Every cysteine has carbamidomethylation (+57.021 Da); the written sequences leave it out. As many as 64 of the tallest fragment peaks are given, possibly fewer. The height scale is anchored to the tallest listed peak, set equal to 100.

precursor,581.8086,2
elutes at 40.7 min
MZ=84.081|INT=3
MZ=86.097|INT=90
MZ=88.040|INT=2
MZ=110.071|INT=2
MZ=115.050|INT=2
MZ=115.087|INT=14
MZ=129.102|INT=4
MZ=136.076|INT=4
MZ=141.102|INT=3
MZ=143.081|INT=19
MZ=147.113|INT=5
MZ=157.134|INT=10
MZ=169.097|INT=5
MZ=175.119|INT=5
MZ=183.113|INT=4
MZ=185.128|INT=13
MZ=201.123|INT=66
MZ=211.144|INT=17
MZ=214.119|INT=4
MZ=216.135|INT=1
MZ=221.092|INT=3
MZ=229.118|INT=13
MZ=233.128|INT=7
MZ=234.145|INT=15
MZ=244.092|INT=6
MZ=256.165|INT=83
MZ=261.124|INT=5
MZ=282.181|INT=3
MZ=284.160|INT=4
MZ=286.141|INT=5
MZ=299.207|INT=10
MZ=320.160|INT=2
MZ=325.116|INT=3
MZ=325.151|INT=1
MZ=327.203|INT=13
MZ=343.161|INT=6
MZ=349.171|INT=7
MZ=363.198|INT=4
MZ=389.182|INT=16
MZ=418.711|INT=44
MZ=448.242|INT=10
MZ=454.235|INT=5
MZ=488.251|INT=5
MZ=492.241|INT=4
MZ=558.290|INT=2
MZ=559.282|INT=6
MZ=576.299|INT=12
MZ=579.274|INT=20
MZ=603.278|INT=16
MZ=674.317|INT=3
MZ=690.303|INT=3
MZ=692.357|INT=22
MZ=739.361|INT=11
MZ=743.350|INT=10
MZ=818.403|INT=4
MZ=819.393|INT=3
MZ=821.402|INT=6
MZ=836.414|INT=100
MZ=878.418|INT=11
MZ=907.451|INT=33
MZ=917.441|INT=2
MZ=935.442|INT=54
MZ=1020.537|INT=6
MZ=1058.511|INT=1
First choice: AALAPYQVDSK (0.99)
Formula: C52H83N13O17; Matched intensity: 66%; Bonds covered: 9 of 10; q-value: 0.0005; Neutral mass: 1161.603 Da
Peak annotations: y1 at 147.11, y2 at 234.15, y3 at 349.17, y4 at 448.24, y5 at 576.30, y6 at 739.36, y7 at 836.41, y7 2+ at 418.71, y8 at 907.45, y9 at 1020.54, b2 at 143.08, b3 at 256.17, b4 at 327.20, y1-H2O at 129.10, y2-H2O at 216.14, y5-H2O at 558.29, y7-H2O at 818.40, y7-NH3 at 819.39, a2 at 115.09, a4 at 299.21, AP-CO internal at 141.10, AL-CO internal at 157.13, AP internal at 169.10, AL internal at 185.13, PY-CO internal at 233.13, PY internal at 261.12, LAP internal at 282.18, PYQ internal at 389.18, PYQV internal at 488.25, PYQVD internal at 603.28, K-NH3 immonium at 84.08, L/I immonium at 86.10, D immonium at 88.04, Y immonium at 136.08
Likely also present: DLGGELSETSR (2+), giving y1 at 175.12, b2 at 229.12, b3 at 286.14, b4 at 343.16, y3 at 363.20, y4 at 492.24, y5 at 579.27, y6 at 692.36, y7 at 821.40, y8 at 878.42, y9 at 935.44

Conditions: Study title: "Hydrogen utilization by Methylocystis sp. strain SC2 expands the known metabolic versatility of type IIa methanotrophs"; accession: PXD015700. The origin of the sample is Methylocystis hydrogenophila. Sample details: strain: SC2; material: cells. Enzyme: trypsin. Measurements were performed with Q Exactive as the instrument.